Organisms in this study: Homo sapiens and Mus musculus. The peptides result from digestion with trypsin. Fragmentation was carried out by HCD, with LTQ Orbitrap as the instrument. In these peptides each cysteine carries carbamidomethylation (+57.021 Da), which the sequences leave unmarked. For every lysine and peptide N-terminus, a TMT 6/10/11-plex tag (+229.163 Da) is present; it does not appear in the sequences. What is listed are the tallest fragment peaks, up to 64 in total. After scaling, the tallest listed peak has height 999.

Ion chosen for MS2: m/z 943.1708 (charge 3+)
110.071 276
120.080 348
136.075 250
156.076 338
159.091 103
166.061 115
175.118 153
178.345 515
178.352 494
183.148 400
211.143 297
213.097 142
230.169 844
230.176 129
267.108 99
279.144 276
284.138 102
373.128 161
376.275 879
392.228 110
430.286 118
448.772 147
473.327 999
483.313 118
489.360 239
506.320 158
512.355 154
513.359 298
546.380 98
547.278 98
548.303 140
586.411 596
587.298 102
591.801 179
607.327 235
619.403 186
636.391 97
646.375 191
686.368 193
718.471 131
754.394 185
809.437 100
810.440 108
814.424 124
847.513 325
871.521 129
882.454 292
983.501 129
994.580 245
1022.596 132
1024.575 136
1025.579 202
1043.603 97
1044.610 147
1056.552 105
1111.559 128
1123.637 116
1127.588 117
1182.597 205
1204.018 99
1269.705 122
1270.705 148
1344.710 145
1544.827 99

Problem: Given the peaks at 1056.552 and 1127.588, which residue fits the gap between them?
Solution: With a residue mass of 71.037, alanine (A) matches the gap of 71.036.

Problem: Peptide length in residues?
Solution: Number of residues: 20.

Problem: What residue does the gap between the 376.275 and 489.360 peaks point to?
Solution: A difference of 113.085 is observed; it matches leucine or isoleucine (L/I), residue mass 113.084.

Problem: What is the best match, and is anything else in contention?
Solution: QDNVQELAQQAIHEFQETLK
Confidence: 0.98

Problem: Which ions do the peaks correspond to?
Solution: imm. H at 110.071 | imm. F at 120.080 | tag ion at 230.169 | y1 at 376.275 | y2 at 489.360 | b3 at 587.298 | b4 at 686.368 | b5 at 814.424 | y5 at 847.513 | y6 at 994.580 | b7 at 1056.552 | b8 at 1127.588

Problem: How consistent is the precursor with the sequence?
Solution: -0.4 ppm, based on a calculated m/z of 943.1712.